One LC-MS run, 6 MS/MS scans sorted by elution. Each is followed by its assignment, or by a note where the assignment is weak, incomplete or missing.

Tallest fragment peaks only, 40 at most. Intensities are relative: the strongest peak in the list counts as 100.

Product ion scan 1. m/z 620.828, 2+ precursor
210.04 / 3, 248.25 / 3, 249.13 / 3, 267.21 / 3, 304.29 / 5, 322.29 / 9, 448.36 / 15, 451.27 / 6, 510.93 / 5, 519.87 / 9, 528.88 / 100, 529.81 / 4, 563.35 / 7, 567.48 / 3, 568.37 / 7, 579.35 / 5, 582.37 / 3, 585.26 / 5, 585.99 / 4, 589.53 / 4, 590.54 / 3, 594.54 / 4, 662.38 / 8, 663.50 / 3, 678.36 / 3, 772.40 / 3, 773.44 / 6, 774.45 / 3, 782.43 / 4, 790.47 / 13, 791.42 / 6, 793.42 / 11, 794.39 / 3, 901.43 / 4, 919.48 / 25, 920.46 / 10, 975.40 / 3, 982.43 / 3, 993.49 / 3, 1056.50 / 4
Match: ALHQ(deam)QVDSLTK - 95%
Bonds covered: 7 of 10 | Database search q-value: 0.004 | From protein: Polyhydroxyalkanoate granule-associated protein GA2 (PP_5007, Q88D21) | Position in protein: 116-126 | Stretches of unproven order: A1-L2, S8-L9, T10-K11
Peak annotations: 248.25 -> y(2), 304.29 -> b(3)-H2O, 322.29 -> b(3), 448.36 -> y(4), 451.27 -> b(4), 519.87 -> y(9)-H2O++, 528.88 -> y(9)++, 563.35 -> y(5), 579.35 -> b(5), 662.38 -> y(6), 663.50 -> y(6) M+1, 678.36 -> b(6), 772.40 -> y(7)-H2O, 773.44 -> y(7)-NH3, 774.45 -> y(7)-NH3 M+1, 790.47 -> y(7), 791.42 -> y(7) M+1, 793.42 -> b(7), 794.39 -> b(7) M+1, 901.43 -> y(8)-H2O, 919.48 -> y(8), 920.46 -> y(8) M+1, 993.49 -> b(9), 1056.50 -> y(9)

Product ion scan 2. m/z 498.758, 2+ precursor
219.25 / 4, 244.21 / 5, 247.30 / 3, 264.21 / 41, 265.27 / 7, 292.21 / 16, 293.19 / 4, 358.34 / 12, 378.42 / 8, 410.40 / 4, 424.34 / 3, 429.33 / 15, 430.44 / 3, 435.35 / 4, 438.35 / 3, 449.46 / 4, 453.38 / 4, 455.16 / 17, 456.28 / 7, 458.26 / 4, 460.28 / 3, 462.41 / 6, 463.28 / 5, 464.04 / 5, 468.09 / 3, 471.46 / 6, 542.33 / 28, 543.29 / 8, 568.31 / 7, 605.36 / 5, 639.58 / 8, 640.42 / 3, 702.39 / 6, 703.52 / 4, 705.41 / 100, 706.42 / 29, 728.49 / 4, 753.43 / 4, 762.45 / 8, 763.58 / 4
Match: (cam)-AYYLANPK - 55%
Peak annotations: 244.21 -> y(2), 264.21 -> a(2), 292.21 -> b(2), 358.34 -> y(3), 429.33 -> y(4), 430.44 -> y(4) M+1, 455.16 -> b(3), 456.28 -> b(3) M+1, 542.33 -> y(5), 543.29 -> y(5) M+1, 568.31 -> b(4), 705.41 -> y(6), 706.42 -> y(6) M+1, 753.43 -> b(6)

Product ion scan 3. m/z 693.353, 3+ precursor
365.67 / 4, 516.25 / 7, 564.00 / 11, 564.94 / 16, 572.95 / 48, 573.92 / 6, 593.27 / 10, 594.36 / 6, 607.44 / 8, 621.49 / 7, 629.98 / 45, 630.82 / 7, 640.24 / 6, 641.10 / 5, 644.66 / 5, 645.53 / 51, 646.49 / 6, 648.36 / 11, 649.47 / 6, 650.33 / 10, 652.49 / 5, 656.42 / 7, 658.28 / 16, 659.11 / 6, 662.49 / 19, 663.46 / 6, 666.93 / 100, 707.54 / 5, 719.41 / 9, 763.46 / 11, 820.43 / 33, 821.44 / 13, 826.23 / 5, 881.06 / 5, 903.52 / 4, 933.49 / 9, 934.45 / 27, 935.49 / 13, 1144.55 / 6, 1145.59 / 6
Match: (cam)-HVEAVGLGNPNITATVEGDK - 55%; H(cam)VEAVGLGNPNITATVEGDK - 10%; HVE(cam)AVGLGNPNITATVEGDK - 5%
Localization is not certain.
Peak annotations for the leading candidate: 516.25 -> b(10)++, 572.95 -> y(11)++, 593.27 -> b(5), 629.98 -> y(12)++ or b(12)++, 648.36 -> y(6), 650.33 -> b(6), 658.28 -> y(13)++, 719.41 -> y(7), 763.46 -> b(7), 820.43 -> y(8) or b(8), 933.49 -> y(9), 934.45 -> b(9), 935.49 -> b(9) M+1, 1144.55 -> y(11), 1145.59 -> b(11)

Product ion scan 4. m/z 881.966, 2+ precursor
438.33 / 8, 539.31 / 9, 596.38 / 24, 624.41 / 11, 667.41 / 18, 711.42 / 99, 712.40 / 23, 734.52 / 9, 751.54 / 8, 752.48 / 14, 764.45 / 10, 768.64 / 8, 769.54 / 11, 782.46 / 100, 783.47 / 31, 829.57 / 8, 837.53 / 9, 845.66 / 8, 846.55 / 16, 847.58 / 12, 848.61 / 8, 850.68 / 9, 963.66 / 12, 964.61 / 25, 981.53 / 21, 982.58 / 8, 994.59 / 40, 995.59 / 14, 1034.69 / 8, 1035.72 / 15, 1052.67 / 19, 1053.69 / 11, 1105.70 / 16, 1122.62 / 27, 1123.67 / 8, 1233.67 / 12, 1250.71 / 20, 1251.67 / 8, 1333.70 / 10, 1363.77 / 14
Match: LNTALQQIVAN(deam)GTYQK - 98%
Bonds covered: 10 of 15 | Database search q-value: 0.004 | From protein: Amino acid ABC transporter, periplasmic binding protein (PP_3593, Q88GX4) | Position in protein: 223-238 | Stretches of unproven order: L1-N2, T3-A4, I8-V9, Y14-K16
Peak annotations: 438.33 -> y(3), 539.31 -> y(4), 596.38 -> y(5), 624.41 -> b(6)-NH3, 711.42 -> y(6), 712.40 -> y(6) M+1, 751.54 -> b(7)-H2O, 752.48 -> b(7)-NH3, 764.45 -> y(7)-H2O, 768.64 -> y(14)++, 769.54 -> b(7), 782.46 -> y(7), 783.47 -> y(7) M+1, 963.66 -> b(9)-H2O, 964.61 -> b(9)-NH3, 981.53 -> b(9), 982.58 -> b(9) M+1, 994.59 -> y(9), 995.59 -> y(9) M+1, 1034.69 -> b(10)-H2O, 1035.72 -> b(10)-NH3, 1052.67 -> b(10), 1053.69 -> b(10) M+1, 1122.62 -> y(10), 1123.67 -> y(10) M+1, 1233.67 -> y(11)-NH3, 1250.71 -> y(11), 1251.67 -> y(11) M+1, 1363.77 -> y(12)

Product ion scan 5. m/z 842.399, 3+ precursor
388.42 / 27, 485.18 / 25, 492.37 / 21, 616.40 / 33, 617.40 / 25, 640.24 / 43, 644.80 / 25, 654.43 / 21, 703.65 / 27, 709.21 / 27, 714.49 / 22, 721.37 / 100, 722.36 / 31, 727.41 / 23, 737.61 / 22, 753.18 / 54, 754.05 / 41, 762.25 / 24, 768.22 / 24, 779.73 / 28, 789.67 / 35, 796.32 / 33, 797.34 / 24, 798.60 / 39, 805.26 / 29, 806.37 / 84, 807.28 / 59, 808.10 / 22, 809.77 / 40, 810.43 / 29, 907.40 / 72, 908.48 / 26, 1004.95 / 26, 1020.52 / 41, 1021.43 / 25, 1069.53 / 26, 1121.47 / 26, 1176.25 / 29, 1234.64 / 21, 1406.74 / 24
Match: EC(cam)VGGIN(deam)GVYALGDVIADGFEGGVR - 75%
Peak annotations: 388.42 -> y(4), 485.18 -> b(5)-H2O, 616.40 -> b(6), 721.37 -> y(7), 722.36 -> y(7) M+1, 753.18 -> b(15)++, 809.77 -> b(16)++, 907.40 -> y(9), 908.48 -> y(9) M+1, 1004.95 -> b(20)++, 1020.52 -> y(10), 1021.43 -> y(10) M+1, 1069.53 -> b(21)++ or y(22)++, 1121.47 -> b(11), 1176.25 -> b(24)++, 1234.64 -> y(12) or b(12), 1406.74 -> b(14)

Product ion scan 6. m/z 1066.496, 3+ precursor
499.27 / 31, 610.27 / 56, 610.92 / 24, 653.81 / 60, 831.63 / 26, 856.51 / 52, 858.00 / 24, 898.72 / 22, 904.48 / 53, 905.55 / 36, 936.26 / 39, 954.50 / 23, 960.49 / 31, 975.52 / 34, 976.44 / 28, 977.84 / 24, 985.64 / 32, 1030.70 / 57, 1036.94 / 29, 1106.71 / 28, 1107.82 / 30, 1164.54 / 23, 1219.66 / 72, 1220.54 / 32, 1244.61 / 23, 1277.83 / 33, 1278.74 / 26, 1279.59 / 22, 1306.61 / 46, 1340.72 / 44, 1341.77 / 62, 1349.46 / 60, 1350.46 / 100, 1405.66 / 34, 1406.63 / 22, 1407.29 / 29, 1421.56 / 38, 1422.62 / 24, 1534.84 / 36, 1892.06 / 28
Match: AWQLPLFEEYQEQLDSPFADM(ox)GNIGGPK as its M+1 isotope - 85%
Bonds covered: 11 of 27 | From protein: Probable cytosol aminopeptidase (pepA, Q88P73) | Position in protein: 414-441 | Stretches of unproven order: A1-L4, P5-L6, E9-Y10, E12-L14, P17-F18, D20-K28
Peak annotations: 499.27 -> b(4), 610.27 -> y(12)++, 653.81 -> y(13)++, 856.51 -> b(7), 904.48 -> y(9), 905.55 -> y(9) M+1, 960.49 -> y(18)++, 975.52 -> y(10), 985.64 -> b(8), 1106.71 -> y(20)++, 1219.66 -> y(12), 1220.54 -> y(12) M+1, 1244.61 -> y(22)++, 1277.83 -> b(10), 1278.74 -> b(10) M+1, 1306.61 -> y(13) or b(22)++, 1349.46 -> y(24)++, 1405.66 -> b(11), 1406.63 -> b(11) M+1, 1421.56 -> y(14), 1422.62 -> y(14) M+1, 1534.84 -> y(15) or b(12)

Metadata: Species: Pseudomonas putida KT2440. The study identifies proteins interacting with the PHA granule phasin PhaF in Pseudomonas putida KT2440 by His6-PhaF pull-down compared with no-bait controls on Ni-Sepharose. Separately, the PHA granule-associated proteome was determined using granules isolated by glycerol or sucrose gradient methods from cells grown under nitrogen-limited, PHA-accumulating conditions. Recorded for this sample: strain: KT2440; material: PHA granules; medium: M63 nitrogen-limited minimal medium with 15 mM sodium octanoate; time: 24 hours; extract: sucrose gradient granule isolation. Proteins were cut into peptides with trypsin. Precursors were fragmented using CID; instrument: LTQ Orbitrap Velos. Expect fragment mass errors of up to 0.5 m/z.